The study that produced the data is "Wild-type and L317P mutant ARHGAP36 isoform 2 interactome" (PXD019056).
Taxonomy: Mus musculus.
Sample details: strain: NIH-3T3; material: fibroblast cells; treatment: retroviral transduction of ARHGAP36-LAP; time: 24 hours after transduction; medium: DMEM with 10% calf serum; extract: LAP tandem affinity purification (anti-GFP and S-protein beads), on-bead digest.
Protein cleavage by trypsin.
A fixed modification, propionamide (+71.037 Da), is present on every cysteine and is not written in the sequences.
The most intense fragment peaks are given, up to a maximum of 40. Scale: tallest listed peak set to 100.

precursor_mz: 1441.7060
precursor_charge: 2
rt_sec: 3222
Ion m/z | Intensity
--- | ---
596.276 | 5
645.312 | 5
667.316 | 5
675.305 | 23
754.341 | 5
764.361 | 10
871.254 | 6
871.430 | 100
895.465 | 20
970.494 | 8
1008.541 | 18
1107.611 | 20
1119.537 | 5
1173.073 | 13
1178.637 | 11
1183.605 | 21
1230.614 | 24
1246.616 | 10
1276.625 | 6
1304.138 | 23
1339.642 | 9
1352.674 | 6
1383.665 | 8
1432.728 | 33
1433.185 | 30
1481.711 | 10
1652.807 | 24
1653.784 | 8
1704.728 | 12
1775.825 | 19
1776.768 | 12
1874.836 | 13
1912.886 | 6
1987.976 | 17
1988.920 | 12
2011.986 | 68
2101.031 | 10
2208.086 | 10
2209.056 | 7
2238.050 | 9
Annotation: 675.305 (y6) | 871.430 (y8 +PV) | 970.494 (y9 +V) | 1230.614 (y11 +PY) | 1704.728 (y15) | 1775.825 (y16 +A) | 1874.836 (y17 +V) | 1987.976 (y18 +I) | 2101.031 (y19 +I) | 2238.050 (y20 +H) | 1119.537 (y20 2+) | 1183.605 (y21 2+ +K) | 1276.625 (y23 2+ +AN(deam)) | 645.312 (b6) | 895.465 (b8 +HI) | 1008.541 (b9 +I) | 1107.611 (b10 +V) | 1178.637 (b11 +A) | 1352.674 (b12 +C) | 1481.711 (b13 +E) | 1652.807 (b15 +GN) | 1912.886 (b17 +PY) | 2011.986 (b18 +V) | 2208.086 (b20 +PV) | 1173.073 (b21 2+ +H) | 1246.616 (b22 2+ +F) | 1304.138 (b23 2+ +D) | 1339.642 (b24 2+ +A) | 1383.665 (y13-H2O) | 764.361 (b7-H2O) | 1432.728 (prec-H2O 2+) | 1433.185 (prec-NH3 2+) | 596.276 (int PVHFD) | 667.316 (int PVHFDA)
Suggested sequence: TTQAN(deam)KHIIVACEGNPYVPVHFDASV
Reliability: 90%
Not ruled out: TTQ(deam)ANKHIIVACEGNPYVPVHFDASV (5%)
The peaks do not settle the modification site.
Formula: C128H196N34O40S | Theoretical neutral mass: 2881.4069 Da | Explained intensity: 92% | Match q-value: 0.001 | Organism: Bos taurus | Stretches of unproven order: T1-Q3, A4-N5, G14-N15, P16-Y17, P19-V20, S25-V26